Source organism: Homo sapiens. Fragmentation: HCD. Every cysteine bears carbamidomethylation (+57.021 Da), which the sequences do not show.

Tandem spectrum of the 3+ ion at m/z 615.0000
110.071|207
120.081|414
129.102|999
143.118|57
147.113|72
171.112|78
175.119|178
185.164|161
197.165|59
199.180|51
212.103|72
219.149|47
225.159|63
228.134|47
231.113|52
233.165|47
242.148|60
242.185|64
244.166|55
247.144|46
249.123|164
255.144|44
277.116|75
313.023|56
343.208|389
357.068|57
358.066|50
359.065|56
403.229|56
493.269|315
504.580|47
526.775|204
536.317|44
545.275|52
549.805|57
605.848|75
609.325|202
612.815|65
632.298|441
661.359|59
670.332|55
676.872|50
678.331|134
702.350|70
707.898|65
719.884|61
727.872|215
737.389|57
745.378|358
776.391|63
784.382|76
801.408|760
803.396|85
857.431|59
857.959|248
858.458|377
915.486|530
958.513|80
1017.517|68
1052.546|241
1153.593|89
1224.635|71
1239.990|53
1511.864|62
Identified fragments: 175.119 = y1 | 343.208 = y3 | 545.275 = y5 | 632.298 = y6 | 745.378 = y7 | 858.458 = y8 | 915.486 = y9 | 1052.546 = y10 | 526.775 = y10++ | 1153.593 = y11 | 1224.635 = y12 | 612.815 = y12++ | 678.331 = y13++ | 727.872 = y14++ | 801.408 = y15++ | 857.959 = y16++ | 242.185 = b2 | 493.269 = b9++ | 549.805 = b10++ | 255.144 = y2-NH3 | 225.159 = b2-NH3 | 609.325 = prec-NH3+++ | 143.118 = internal GL-CO | 171.112 = internal GL | 219.149 = internal FV-CO | 231.113 = internal VM | 247.144 = internal FV | 110.071 = Imm-H | 120.081 = Imm-F
Shortlist:
1. KIFVMATHGLLSSDAPR (secure, 99%)
Monoisotopic mass: 1841.9822 Da
Error: -2.2 ppm
Bonds covered: 14 of 16
Organism: Homo sapiens
Observed mass: 1841.978 Da
Order taken from the database: S13-D14, A15-P16